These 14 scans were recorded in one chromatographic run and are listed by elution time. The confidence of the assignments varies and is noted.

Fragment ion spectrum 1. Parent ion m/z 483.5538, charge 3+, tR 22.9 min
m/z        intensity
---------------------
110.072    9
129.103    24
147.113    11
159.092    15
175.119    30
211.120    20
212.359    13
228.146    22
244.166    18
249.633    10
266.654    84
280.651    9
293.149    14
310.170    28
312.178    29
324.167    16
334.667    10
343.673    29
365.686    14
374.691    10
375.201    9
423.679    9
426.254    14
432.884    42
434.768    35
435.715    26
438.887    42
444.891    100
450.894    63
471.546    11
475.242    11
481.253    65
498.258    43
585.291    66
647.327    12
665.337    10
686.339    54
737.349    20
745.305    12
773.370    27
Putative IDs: {"ARPSS[Phospho]PSTSWHR": 0.75, "ARPS[Phospho]SPSTSWHR": 0.25}
The doubt is over which residue is modified.
Marked peaks for the first candidate: 110.072 H immonium, 159.092 W immonium, 175.119 y1, 211.120 b2-17, 228.146 b2, 249.633 y3^2+, 293.149 y4^2+, 312.178 y2, 334.667 y5-18^2+, 343.673 y5^2+, 423.679 b8-18^2+, 435.715 y7^2+, 450.894 prec-98^3+, 481.253 b5-98, 498.258 y3, 585.291 y4, 665.337 b7-98, 686.339 y5, 745.305 b7-18, 773.370 y6

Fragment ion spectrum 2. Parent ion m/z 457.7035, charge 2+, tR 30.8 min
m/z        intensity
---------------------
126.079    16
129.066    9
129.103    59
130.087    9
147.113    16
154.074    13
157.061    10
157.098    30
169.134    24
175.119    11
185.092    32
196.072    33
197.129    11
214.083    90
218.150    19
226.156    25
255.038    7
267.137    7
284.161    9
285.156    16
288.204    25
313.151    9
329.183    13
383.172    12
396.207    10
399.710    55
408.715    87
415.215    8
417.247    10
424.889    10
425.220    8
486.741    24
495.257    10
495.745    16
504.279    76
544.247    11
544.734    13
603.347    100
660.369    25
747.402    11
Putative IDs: {"S[Phospho]SGVSEIR": 0.90, "SS[Phospho]GVSEIR": 0.10}
The doubt is over which residue is modified.
Marked peaks for the first candidate: 129.103 int(GV-28), 157.061 b2-98, 157.098 int(GV), 175.119 y1, 214.083 b3-98, 255.038 b2, 288.204 y2, 313.151 b4-98, 408.715 prec-98^2+, 417.247 y3, 504.279 y4, 603.347 y5, 660.369 y6, 747.402 y7

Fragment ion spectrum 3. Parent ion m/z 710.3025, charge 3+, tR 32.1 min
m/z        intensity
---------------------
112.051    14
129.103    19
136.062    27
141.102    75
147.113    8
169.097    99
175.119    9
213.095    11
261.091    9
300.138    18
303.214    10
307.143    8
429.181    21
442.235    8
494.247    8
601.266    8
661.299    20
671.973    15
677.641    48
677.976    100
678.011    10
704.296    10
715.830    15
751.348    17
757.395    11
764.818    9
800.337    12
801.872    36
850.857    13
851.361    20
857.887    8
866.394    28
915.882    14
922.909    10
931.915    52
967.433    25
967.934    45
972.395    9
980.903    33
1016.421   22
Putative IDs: {"PAMETAAEENTEQS[Phospho]QERK": 0.90, "PAMETAAEENT[Phospho]EQSQERK": 0.10}
The doubt is over which residue is modified.
Marked peaks for the first candidate: 129.103 y1-18, 141.102 a2, 147.113 y1, 169.097 b2, 261.091 int(ME), 300.138 b3, 303.214 y2, 429.181 b4, 494.247 y8-98^2+, 601.266 b6, 677.641 prec-98^3+, 677.976 prec-98^3+ M+1, 704.296 prec-18^3+, 715.830 y12-98^2+, 751.348 y13-98^2+, 757.395 y6-98, 764.818 y12^2+, 800.337 y13^2+, 801.872 y14-98^2+, 850.857 y14^2+, 851.361 y14^2+ M+1, 866.394 y15-98^2+, 931.915 y16-98^2+, 967.433 y17-98^2+, 967.934 y17-98^2+ M+1, 972.395 y16-17^2+, 980.903 y16^2+, 1016.421 y17^2+

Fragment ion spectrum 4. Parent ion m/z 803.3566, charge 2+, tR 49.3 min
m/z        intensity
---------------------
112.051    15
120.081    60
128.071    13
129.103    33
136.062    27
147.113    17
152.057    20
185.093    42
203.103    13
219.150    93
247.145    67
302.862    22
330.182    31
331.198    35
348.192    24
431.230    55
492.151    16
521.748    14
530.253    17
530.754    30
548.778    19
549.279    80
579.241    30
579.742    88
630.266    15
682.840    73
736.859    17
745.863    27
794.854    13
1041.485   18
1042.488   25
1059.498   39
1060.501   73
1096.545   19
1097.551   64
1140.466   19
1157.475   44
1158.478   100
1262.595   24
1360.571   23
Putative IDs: {"FVTTPGTETS[Phospho]ETQK": 0.30, "FVTTPGTETSET[Phospho]QK": 0.30, "FVTTPGTET[Phospho]SETQK": 0.20, "FVTTPGT[Phospho]ETSETQK": 0.10}
The doubt is over which residue is modified.
Marked peaks for the first candidate: 120.081 F immonium, 129.103 y1-18, 147.113 y1, 219.150 a2, 247.145 b2, 330.182 b3-18, 348.192 b3, 431.230 b4-18, 530.253 y10-98^2+, 579.241 y10^2+, 1059.498 y10-98, 1157.475 y10

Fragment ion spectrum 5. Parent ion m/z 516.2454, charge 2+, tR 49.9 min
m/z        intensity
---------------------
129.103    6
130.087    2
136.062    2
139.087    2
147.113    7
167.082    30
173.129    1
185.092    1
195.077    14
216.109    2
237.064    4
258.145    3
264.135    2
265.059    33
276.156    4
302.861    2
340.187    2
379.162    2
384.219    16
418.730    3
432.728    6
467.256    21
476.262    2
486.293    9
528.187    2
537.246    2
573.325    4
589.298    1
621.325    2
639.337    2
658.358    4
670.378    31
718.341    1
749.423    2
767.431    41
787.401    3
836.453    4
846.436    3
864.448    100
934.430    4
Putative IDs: {"PS[Phospho]PPSPLEK": 0.99}
Marked peaks: 129.103 y1-18, 130.087 y1-17, 147.113 y1, 167.082 b2-98, 185.092 int(PS), 237.064 a2, 258.145 y2-18, 264.135 b3-98, 265.059 b2, 276.156 y2, 340.187 int(PLE), 384.219 y7^2+, 418.730 y8-98^2+, 467.256 prec-98^2+, 486.293 y4, 528.187 b5-18, 573.325 y5, 621.325 int(PPSPLE), 658.358 b7-98, 670.378 y6, 749.423 y7-18, 767.431 y7, 787.401 b8-98, 836.453 y8-98, 934.430 y8

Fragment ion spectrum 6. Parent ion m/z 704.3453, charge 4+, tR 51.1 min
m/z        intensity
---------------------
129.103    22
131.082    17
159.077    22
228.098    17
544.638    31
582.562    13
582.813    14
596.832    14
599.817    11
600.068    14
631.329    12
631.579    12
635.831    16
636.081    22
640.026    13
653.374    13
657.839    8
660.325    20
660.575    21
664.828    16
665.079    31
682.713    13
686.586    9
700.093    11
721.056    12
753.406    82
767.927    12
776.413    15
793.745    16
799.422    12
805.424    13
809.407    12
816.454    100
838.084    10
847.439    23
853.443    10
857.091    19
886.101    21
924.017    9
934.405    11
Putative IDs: {"ASSGSS[Phospho]PN[Deamidated]QASKPGATLASQPRPPVQGR": 0.65, "ASSGSS[Phospho]PNQ[Deamidated]ASKPGATLASQPRPPVQGR": 0.15, "ASSGSS[Phospho]PNQASKPGATLASQPRPPVQGR selected as M+1": 0.05}
A deamidated peptide is hard to tell from a heavier isotope of the unmodified one.
Marked peaks for the first candidate: 131.082 a2, 159.077 b2, 228.098 b3-18, 544.638 y16^3+, 596.832 y11^2+, 640.026 y19^3+, 653.374 y6, 664.828 y26^4+, 665.079 y26^4+ M+1, 682.713 y20^3+, 686.586 y27^4+, 700.093 prec-17^4+, 721.056 y21^3+, 753.406 y22^3+, 767.927 y15^2+, 816.454 y16^2+, 838.084 y24^3+, 857.091 y25^3+, 886.101 y26^3+, 924.017 y18^2+

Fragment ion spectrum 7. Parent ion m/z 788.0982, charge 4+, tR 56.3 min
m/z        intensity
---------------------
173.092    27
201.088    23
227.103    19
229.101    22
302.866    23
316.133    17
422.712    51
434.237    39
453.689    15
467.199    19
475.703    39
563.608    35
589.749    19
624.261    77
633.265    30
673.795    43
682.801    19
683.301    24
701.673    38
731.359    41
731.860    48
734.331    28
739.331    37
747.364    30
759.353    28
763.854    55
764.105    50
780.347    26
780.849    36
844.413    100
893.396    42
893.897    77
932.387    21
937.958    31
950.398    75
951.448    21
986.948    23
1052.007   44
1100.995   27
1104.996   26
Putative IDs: {"AEDTSHHTAPMSVPEPHAATAS[Phospho]PPTDGTTR": 0.65, "AEDTSHHTAPMSVPEPHAAT[Phospho]ASPPTDGTTR": 0.20}
The doubt is over which residue is modified.
Marked peaks for the first candidate: 173.092 a2, 201.088 b2, 227.103 int(PE), 229.101 int(PM), 316.133 int(PMS), 422.712 y8^2+, 434.237 y4, 475.703 b9^2+, 589.749 b11^2+, 624.261 b12-18^2+, 633.265 b12^2+, 673.795 b13-18^2+, 682.801 b13^2+, 683.301 b13^2+ M+1, 731.359 y15-98^2+, 731.860 y15-98^2+ M+1, 747.364 y7, 780.347 y15^2+, 780.849 y15^2+ M+1, 844.413 y8, 893.396 y17^2+, 893.897 y17^2+ M+1, 932.387 b9-18, 950.398 b9

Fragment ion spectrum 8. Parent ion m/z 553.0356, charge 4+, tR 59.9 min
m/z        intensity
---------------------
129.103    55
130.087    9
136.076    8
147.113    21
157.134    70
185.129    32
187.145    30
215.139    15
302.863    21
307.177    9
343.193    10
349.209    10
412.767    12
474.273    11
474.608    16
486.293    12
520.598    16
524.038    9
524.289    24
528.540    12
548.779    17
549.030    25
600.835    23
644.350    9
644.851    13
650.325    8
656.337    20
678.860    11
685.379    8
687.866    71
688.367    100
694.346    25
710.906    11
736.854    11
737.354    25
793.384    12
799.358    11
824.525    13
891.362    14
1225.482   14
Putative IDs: {"KN[Deamidated]Y[Phospho]KSSPEIQEPIKPLEK": 0.55}
Marked peaks: 129.103 y1-18, 130.087 y1-17, 136.076 Y immonium, 147.113 y1, 412.767 y7^2+, 474.273 y12^3+, 474.608 y12^3+ M+1, 486.293 y4, 528.540 prec-98^4+, 548.779 prec-17^4+, 549.030 prec-17^4+ M+1, 694.346 y17^3+, 710.906 y12^2+, 824.525 y7

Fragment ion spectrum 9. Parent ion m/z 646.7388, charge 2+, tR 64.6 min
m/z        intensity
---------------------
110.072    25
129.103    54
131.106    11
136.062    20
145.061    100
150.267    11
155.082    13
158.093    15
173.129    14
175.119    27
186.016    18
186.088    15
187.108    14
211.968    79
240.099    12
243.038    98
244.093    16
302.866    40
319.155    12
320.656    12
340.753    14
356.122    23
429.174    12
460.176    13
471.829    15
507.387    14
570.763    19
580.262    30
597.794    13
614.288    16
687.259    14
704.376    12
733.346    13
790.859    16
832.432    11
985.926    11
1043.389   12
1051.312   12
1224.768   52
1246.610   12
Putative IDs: {"NANEEEYSIGS[Phospho]": 0.99}
Marked peaks: 145.061 y2-98, 158.093 a2, 186.016 y1, 186.088 b2, 243.038 y2, 356.122 y3, 429.174 b4, 687.259 b6

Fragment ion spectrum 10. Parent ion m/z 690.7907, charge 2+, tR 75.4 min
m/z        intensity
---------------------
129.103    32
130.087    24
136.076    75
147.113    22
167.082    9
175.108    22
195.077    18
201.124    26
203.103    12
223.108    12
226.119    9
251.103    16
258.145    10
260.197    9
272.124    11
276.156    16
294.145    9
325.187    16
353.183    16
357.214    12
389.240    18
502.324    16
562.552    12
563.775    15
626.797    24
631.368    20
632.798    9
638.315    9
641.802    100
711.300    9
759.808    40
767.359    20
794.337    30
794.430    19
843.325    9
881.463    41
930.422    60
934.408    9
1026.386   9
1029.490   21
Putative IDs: {"SS[Phospho]PVYEDAASFK": 0.70, "S[Phospho]SPVYEDAASFK": 0.30}
The doubt is over which residue is modified.
Marked peaks for the first candidate: 129.103 y1-18, 130.087 y1-17, 136.076 Y immonium, 147.113 y1, 353.183 b4-98, 563.775 y10^2+, 638.315 y6, 641.802 prec-98^2+, 767.359 y7, 930.422 y8, 1029.490 y9

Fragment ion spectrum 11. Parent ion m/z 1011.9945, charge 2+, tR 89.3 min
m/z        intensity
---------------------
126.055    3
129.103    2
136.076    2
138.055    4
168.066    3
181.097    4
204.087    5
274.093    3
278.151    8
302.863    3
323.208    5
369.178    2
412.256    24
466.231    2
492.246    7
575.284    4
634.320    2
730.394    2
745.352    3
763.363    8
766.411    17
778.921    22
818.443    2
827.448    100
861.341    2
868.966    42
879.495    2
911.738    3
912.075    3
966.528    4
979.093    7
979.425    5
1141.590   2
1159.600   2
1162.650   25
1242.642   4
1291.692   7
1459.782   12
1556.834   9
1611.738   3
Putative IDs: {"S[Phospho]TTPPPAEPVSLPQEPPKA": 0.55, "STT[Phospho]PPPAEPVSLPQEPPKA": 0.40, "ST[Phospho]TPPPAEPVSLPQEPPKA": 0.05}
The doubt is over which residue is modified.
Marked peaks for the first candidate: 323.208 int(PPK), 369.178 b4-98, 412.256 y4, 466.231 b5-98, 492.246 int(PPPAE), 634.320 b7-98, 730.394 y14^2+, 763.363 b8-98, 766.411 y7, 778.921 y15^2+, 818.443 y16-18^2+, 827.448 y16^2+, 861.341 b8, 868.966 y17-18^2+, 879.495 y8, 966.528 y9, 1159.600 b12-98, 1162.650 y11, 1291.692 y12, 1459.782 y14, 1556.834 y15, 1611.738 b15

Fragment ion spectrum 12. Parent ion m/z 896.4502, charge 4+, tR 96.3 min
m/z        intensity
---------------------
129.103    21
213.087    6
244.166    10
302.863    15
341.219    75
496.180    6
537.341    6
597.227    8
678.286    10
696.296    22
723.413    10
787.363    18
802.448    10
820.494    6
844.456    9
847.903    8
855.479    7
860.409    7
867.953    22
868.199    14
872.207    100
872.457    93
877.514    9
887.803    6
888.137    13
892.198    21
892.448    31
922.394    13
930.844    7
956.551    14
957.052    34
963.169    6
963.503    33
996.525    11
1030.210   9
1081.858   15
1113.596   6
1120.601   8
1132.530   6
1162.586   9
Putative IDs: {"DQDHTVPEPLKN[Deamidated]ES[Phospho]PVISAPVKDQGPSVPVPPK": 0.85}
Marked peaks: 129.103 y1-18, 244.166 y2, 341.219 y3, 496.180 b4, 537.341 y5, 597.227 b5, 678.286 b6-18, 696.296 b6, 787.363 b14-98^2+, 820.494 y8, 877.514 y9, 887.803 y25^3+, 888.137 y25^3+ M+1, 892.198 prec-17^4+, 892.448 prec-17^4+ M+1, 922.394 b8, 956.551 y19^2+, 963.169 y27^3+, 1120.601 y11, 1132.530 b10

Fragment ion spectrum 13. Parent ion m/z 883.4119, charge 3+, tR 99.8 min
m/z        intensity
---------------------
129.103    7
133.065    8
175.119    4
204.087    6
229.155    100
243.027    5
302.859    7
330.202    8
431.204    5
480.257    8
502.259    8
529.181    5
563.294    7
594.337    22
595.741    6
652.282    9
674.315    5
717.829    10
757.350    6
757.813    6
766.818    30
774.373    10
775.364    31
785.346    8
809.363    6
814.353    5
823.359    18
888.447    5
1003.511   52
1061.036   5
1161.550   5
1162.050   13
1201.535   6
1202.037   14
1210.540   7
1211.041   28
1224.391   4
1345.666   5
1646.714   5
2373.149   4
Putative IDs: {"VN[Deamidated]HKT[Phospho]PSSEELGGDIPGKEFDTPL": 0.90}
Marked peaks: 229.155 y2, 330.202 y3, 480.257 b4, 502.259 y9^2+, 563.294 b5-98, 595.741 b10^2+, 652.282 b11^2+, 674.315 int(PGKEFD), 717.829 b14-98^2+, 757.813 b14-18^2+, 766.818 b14^2+, 774.373 b15-98^2+, 814.353 b15-18^2+, 823.359 b15^2+, 888.447 y8-18, 1003.511 y9, 1161.550 b22-98^2+, 1162.050 b22-98^2+ M+1, 1201.535 b22-18^2+, 1202.037 b22-18^2+ M+1, 1210.540 b22^2+, 1345.666 y13

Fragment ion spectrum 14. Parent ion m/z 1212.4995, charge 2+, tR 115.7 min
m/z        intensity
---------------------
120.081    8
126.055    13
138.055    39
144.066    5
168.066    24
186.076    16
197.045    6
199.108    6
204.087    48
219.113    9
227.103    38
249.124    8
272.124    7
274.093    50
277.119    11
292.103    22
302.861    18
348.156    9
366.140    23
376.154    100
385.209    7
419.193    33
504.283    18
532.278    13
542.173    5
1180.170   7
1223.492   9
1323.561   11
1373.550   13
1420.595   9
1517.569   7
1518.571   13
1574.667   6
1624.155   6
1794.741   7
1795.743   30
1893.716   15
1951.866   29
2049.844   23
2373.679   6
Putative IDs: {"FAEALPSDEEGESYS[Phospho]KEVPEM": 0.45, "FAEALPSDEEGES[Phospho]YSKEVPEM": 0.35, "FAEALPS[Phospho]DEEGESYSKEVPEM": 0.05}
The doubt is over which residue is modified.
Marked peaks for the first candidate: 120.081 F immonium, 219.113 b2, 272.124 int(AEA), 348.156 b3, 376.154 y3, 385.209 int(AEAL), 419.193 b4, 504.283 a5, 532.278 b5, 1794.741 y16-98

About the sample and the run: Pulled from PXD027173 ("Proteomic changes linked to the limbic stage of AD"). Species: Homo sapiens. Sample conditions: material: brain tissue, entorhinal cortex; clinical group: Alzheimer's disease (Braak stage III-IV); extract: Fe(III)-IMAC phosphopeptide enrichment. enzyme=trypsin. The instrument was Q Exactive HF, and the fragmentation method was HCD.